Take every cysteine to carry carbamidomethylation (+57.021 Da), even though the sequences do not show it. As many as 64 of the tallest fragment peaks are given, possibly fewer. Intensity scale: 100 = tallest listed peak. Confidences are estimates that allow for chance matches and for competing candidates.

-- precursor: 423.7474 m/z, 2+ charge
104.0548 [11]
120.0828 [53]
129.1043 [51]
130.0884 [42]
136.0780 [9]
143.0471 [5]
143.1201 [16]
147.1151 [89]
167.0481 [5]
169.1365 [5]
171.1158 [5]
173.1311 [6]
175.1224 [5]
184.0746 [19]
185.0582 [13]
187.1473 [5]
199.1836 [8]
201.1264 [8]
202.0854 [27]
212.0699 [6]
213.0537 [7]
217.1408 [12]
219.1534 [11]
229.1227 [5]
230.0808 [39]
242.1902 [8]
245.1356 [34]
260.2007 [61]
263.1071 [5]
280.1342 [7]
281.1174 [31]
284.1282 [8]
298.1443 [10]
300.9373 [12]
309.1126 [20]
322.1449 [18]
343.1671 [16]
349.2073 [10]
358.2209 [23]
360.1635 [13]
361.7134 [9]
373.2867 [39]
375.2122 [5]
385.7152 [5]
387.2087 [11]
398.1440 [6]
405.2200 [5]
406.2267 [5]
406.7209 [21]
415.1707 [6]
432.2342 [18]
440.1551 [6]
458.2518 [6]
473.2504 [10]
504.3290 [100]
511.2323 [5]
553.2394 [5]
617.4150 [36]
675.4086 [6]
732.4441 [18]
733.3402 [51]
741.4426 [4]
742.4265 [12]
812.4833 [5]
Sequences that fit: {"NDFPILK": "50%", "NDIMLLK": "5%", "other": "45%"}
Observed mass: 845.480 Da
Explained peaks, taking the likeliest candidate: 147.1151 [y1]; 260.2007 [y2]; 120.0828 [immonium F]; 130.0884 [y1-NH3]; 373.2867 [y3]; 230.0808 [b2]; 202.0854 [a2]; 213.0537 [b2-NH3]; 212.0699 [b2-H2O]

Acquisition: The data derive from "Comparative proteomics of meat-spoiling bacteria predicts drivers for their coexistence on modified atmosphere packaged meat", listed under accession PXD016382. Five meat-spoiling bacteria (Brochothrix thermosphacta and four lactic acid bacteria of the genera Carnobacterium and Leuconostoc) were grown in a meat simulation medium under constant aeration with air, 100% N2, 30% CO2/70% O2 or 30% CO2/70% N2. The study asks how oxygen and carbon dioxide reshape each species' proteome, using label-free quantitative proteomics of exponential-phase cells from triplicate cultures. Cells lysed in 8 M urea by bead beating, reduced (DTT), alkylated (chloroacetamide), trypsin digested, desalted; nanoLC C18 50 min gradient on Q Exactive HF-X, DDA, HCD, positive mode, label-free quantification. Conditions of this sample: material: bacterial cells; medium: meat simulation medium; time: exponential growth phase. Digested with trypsin. Mass spectrometer: Q Exactive HF-X. Fragmentation method: HCD.